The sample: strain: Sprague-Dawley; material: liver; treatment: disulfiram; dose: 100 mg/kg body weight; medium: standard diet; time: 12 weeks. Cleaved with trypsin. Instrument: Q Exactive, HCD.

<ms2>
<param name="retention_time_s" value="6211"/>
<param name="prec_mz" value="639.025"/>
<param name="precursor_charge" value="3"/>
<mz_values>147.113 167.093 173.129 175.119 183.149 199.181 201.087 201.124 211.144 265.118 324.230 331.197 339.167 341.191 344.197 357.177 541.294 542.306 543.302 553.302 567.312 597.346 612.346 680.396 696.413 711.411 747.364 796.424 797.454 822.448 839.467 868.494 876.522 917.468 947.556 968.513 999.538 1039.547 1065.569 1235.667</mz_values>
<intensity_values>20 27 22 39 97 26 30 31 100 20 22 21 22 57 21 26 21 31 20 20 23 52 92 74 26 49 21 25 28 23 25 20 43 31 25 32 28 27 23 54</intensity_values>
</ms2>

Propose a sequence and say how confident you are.
1) IPLPTSAPVAEQVSALH[+57.0215]K, 0.90

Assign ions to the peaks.
211.144: b2
183.149: a2
612.346: y5
680.396: b7
341.191: y2
1235.667: y11
711.411: y6
876.522: b9
968.513: y8
201.087: int AE
1039.547: y9
357.177: int EQV
796.424: y15^2
839.467: y7
947.556: b10
567.312: int PLPTSA
822.448: y7-NH3
339.167: int EQV-H2O
324.230: b3
147.113: y1

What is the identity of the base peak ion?
At m/z 211.144 the ion is b2, which denotes the first 2 residues (IP), charge 1+.

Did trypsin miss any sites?
The peptide contains none.